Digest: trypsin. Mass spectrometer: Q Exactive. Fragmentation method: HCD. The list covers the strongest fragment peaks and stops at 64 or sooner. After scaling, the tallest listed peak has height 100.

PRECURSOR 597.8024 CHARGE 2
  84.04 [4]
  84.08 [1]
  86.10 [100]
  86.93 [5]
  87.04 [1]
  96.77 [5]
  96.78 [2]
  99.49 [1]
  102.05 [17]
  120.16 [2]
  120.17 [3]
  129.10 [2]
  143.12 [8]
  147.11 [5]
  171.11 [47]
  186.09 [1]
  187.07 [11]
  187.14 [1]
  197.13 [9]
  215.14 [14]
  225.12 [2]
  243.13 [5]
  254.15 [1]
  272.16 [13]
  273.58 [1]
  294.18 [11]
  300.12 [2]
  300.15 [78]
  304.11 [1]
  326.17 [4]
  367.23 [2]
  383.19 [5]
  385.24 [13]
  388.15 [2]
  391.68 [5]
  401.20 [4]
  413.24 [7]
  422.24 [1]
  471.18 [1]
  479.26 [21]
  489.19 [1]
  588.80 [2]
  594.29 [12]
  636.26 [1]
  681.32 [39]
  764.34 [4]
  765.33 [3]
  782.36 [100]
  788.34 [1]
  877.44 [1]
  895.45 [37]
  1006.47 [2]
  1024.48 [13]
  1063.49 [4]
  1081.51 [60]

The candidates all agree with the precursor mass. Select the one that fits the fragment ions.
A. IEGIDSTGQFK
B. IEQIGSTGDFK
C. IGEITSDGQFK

Best fit: C
Matched b and y ions: 11 for A, 4 for B and 14 for C.

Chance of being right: 99%
Fragment matches: 84.04: immonium E-H2O | 84.08: immonium K-NH3 | 86.10: immonium L/I | 102.05: immonium E | 129.10: y1-H2O | 143.12: a2 | 147.11: y1 | 171.11: b2 | 186.09: int. GQ | 187.07: int. GE | 187.14: int. IT-CO | 197.13: int. IT-H2O | 215.14: int. IT | 225.12: int. EI-H2O | 243.13: int. EI | 272.16: a3 | 294.18: y2 | 300.15: b3 | 304.11: int. TSD | 385.24: a4 | 388.15: int. SDGQ | 391.68: y7^2 | 401.20: int. GEIT | 413.24: b4 | 422.24: y3 | 479.26: y4 | 588.80: precursor-H2O^2 | 594.29: y5 | 681.32: y6 | 765.33: y7-NH3 | 782.36: y7 | 877.44: y8-H2O | 895.45: y8 | 1024.48: y9 | 1081.51: y10